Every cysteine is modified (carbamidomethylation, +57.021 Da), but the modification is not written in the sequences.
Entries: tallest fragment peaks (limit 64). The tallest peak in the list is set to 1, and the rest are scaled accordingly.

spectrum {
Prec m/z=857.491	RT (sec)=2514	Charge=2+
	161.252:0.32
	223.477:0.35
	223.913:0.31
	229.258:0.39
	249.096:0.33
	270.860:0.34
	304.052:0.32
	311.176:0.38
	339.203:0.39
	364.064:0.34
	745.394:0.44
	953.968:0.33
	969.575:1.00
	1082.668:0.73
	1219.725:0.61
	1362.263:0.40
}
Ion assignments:
y9+: 969.575
y10+ +L: 1082.668
y11+ +H: 1219.725
b7+: 745.394
First choice: (-17.03)-QGVVQHLLVNNLAIGR (60%)
Precursor neutral mass: 1712.967 Da

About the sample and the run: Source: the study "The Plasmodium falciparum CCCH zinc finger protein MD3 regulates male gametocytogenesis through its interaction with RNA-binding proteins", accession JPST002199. Experimental condition: organism: Plasmodium falciparum. Digestion protease: trypsin. Fragmentation was carried out by HCD.